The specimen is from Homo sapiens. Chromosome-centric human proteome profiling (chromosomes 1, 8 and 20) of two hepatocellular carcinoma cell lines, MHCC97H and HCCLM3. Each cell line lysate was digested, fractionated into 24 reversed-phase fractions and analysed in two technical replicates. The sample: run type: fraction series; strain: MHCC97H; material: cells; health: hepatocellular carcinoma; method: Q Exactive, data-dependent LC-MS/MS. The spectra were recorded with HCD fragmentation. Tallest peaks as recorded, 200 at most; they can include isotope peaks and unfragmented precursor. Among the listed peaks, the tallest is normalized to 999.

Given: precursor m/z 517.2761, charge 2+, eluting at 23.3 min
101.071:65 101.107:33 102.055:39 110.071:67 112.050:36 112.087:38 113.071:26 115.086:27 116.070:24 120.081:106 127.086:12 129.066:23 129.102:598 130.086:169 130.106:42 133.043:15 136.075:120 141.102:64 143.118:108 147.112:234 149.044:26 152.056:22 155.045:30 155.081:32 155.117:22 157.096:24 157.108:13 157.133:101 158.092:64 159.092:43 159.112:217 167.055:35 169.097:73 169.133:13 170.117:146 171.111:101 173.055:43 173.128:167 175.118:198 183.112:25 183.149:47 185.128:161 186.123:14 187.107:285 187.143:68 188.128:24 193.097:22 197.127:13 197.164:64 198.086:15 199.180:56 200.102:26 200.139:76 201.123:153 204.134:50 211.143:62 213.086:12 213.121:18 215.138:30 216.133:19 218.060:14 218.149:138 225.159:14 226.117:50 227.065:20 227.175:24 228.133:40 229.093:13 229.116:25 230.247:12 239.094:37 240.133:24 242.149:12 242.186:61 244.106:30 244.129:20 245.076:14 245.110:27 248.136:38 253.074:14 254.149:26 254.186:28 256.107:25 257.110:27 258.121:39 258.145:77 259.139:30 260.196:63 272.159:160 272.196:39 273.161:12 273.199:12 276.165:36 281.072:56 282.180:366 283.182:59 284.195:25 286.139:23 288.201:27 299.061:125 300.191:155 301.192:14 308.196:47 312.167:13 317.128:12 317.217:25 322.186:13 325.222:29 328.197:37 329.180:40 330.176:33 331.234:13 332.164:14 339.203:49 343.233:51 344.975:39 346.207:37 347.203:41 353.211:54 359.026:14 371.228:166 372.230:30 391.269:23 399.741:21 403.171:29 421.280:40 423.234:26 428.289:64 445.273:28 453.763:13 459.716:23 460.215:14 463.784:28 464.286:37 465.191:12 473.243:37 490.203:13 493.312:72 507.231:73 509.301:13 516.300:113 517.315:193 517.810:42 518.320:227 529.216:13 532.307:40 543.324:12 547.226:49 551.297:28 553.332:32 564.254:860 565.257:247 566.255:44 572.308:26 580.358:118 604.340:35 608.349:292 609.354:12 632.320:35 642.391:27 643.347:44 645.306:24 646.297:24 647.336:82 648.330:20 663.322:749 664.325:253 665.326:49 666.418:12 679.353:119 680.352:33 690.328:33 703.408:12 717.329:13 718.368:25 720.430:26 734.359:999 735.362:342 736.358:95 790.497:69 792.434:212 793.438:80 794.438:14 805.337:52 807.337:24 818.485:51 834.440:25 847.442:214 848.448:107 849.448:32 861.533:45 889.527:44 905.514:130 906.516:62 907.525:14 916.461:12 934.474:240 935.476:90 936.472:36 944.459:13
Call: VSIAVGC[Carbamidomethyl]ATR, 99%
Modified residues: carbamidomethylation on C7; Elemental formula: C42H76N14O14S; Share of listed intensity explained: 56%; Bonds covered: 9 of 9; Source protein: Transketolase (TKT, P29401); Residues: 370-379; Species: Homo sapiens; Observed mass: 1032.538 Da
Peaks accounted for: 112.087 imm R-NH3, 129.102 int VG-CO, 130.106 int VG-CO iso1, 133.043 imm C(cam), 143.118 int AV-CO, 157.096 int VG, 157.108 y1-H2O, 157.133 int IA-CO, 158.092 y1-NH3, 159.112 a2, 169.097 b2-H2O, 171.111 int AV, 173.128 int SI-CO, 175.118 y1, 183.112 int SI-H2O, 185.128 int IA, 187.107 b2, 201.123 int SI, 218.060 int GC[Carbamidomethyl], 228.133 int AVG, 254.149 int SIA-H2O, 259.139 y2-NH3, 272.159 int SIA, 272.196 a3, 273.161 int SIA iso1, 273.199 a3 iso1, 276.165 y2, 282.180 b3-H2O, 283.182 b3-H2O iso1, 284.195 int IAV, 300.191 b3, 301.192 b3 iso1, 317.128 int VGC[Carbamidomethyl], 330.176 y3-NH3, 332.164 y6(2+), 343.233 a4, 347.203 y3, 371.228 b4, 372.230 b4 iso1, 490.203 y4-NH3, 507.231 y4, 509.301 b6-H2O, 547.226 y5-NH3, 564.254 y5, 565.257 y5 iso1, 566.255 y5 iso2, 645.306 y6-H2O, 646.297 y6-NH3, 663.322 y6, 664.325 y6 iso1, 665.326 y6 iso2, 717.329 y7-NH3, 734.359 y7, 735.362 y7 iso1, 736.358 y7 iso2, 847.442 y8, 848.448 y8 iso1, 849.448 y8 iso2, 916.461 y9-H2O, 934.474 y9, 935.476 y9 iso1, 936.472 y9 iso2